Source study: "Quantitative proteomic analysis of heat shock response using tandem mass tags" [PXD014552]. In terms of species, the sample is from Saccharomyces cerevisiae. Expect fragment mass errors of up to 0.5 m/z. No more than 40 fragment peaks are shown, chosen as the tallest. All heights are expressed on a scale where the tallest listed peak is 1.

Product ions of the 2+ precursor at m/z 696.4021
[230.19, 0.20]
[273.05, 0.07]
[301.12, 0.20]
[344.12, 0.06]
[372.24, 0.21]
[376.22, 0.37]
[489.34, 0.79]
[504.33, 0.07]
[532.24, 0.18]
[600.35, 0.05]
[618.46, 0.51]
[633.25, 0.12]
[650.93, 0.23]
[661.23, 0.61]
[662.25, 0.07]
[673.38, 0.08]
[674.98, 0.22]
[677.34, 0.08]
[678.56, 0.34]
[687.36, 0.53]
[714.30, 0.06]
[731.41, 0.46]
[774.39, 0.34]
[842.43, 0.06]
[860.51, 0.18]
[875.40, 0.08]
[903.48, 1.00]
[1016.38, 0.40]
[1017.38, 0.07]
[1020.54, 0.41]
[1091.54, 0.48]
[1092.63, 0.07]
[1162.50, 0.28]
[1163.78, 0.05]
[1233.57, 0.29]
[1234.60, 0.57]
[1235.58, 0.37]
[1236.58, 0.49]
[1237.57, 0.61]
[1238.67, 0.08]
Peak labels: y1 +K(+229.16) 376.22 | y2 +L 489.34 | y3 +E 618.46 | y4 +L 731.41 | y5 +E 860.51 | y6 +C(+57.02) 1020.54 | y7 +A 1091.54 | b1 +(+229.16)-A 301.12 | b2 +A 372.24 | b3 +C(+57.02) 532.24 | b4 +E 661.23 | b5 +L 774.39 | b6 +E 903.48 | b7 +L 1016.38 | y3-H2O 600.35 | y4-NH3 714.30 | y5-H2O 842.43 | a1 273.05 | a2 344.12 | a3 504.33 | a4 633.25 | a6 875.40 | precursor-H2O^2 687.36 | b4+i 662.25 | b7+i 1017.38 | y7+i 1092.63
Peptide candidates:
1. (+229.16)-AAC(+57.02)ELELK(+229.16), 99%
Modified residues: a TMT 6/10/11-plex tag on the N-terminus, carbamidomethylation on C3 and a TMT 6/10/11-plex tag on K8 | Elemental formula: C55[13C]8H108N12[15N]2O18S | Error: +0.0 ppm | Bond coverage: 7 of 7 | Source protein: Hsp70/Hsp90 co-chaperone CNS1 (CNS1, P33313) | Protein's organism: Saccharomyces cerevisiae